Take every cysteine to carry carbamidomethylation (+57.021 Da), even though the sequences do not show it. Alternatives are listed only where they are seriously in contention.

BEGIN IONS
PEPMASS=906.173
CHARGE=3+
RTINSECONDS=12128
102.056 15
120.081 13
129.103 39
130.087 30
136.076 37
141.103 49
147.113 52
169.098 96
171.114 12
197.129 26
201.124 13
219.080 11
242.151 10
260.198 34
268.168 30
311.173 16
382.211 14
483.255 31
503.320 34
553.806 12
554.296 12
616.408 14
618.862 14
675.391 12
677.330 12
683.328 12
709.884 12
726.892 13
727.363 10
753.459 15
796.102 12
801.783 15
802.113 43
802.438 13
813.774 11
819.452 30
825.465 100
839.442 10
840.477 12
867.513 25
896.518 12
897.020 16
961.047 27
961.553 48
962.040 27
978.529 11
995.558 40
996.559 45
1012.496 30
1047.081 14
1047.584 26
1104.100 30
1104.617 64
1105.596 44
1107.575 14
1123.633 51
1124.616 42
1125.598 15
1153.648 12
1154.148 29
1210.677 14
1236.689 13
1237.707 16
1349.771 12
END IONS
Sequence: LKAPVNTAELTDLLIQQNHIGSVIK at M+1 - 60%; or LKAPVN[Deamidated]TAELTDLLIQQNHIGSVIK - 30%
Deamidation and a 13C precursor both add about 1 Da.
Source protein: BRCA2 and CDKN1A-interacting protein (BCCIP, Q9P287); Protein positions: 83-107; Organism: Homo sapiens
Ions assigned, taking the likeliest candidate:
  102.056 immonium E
  129.103 y1-H2O
  130.087 y1-NH3
  147.113 y1
  197.129 b4-NH3^2+
  260.198 y2
  268.168 int APV
  311.173 int PVN
  382.211 int APVN
  483.255 int PVNTA
  503.320 y5
  553.806 y10-NH3^2+
  616.408 y6
  618.862 y11^2+
  675.391 y12^2+
  753.459 y7
  801.783 y22^3+
  802.113 y22^3+ iso1
  825.465 y23^3+
  867.513 y8
  896.518 y16^2+
  897.020 y16^2+ iso1
  961.047 y17^2+
  961.553 y17^2+ iso1
  978.529 y9-NH3
  995.558 y9
  996.559 y18^2+
  1047.081 y19^2+
  1047.584 y19^2+ iso1
  1104.100 y20^2+
  1105.596 y10-H2O
  1123.633 y10
  1153.648 y21^2+
  1154.148 y21^2+ iso1
  1236.689 y11
  1237.707 y23^2+
  1349.771 y12

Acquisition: organism=Homo sapiens. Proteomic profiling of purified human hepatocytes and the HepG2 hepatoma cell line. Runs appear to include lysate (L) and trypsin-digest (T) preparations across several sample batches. Experimental condition: method: Q Exactive, LC-MS/MS. Frag. method: HCD.